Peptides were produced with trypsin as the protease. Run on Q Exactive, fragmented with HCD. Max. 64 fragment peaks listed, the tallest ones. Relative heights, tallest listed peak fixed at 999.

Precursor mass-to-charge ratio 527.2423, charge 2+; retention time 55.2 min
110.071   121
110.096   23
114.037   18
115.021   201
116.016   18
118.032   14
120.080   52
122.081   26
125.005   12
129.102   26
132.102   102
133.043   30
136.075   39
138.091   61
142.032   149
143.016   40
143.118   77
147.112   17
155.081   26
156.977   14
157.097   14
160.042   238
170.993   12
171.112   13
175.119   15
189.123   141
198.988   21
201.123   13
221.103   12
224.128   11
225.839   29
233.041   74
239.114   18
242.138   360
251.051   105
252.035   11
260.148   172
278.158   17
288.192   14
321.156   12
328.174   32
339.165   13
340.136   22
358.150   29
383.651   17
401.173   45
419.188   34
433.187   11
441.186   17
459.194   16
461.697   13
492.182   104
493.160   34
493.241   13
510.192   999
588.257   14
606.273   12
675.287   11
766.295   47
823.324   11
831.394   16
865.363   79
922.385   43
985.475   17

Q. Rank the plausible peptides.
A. GYHTFC[Carbamidomethyl]VGL (almost certain)

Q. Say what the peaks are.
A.
189.123 → y2
110.071 → imm. H
132.102 → y1
865.363 → b7
120.080 → imm. F
766.295 → b6
922.385 → b8
136.075 → imm. Y
133.043 → imm. C(cam)
358.150 → b3
340.136 → b3-H2O
383.651 → b6²⁺
441.186 → b4-H2O
459.194 → b4
588.257 → b5-H2O
288.192 → y3
171.112 → y2-H2O
461.697 → b8²⁺
433.187 → b7²⁺

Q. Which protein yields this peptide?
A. PHD finger protein 10 (PHF10, Q8WUB8), residues 457 to 465.

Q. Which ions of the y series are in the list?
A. y1, y2 and y3.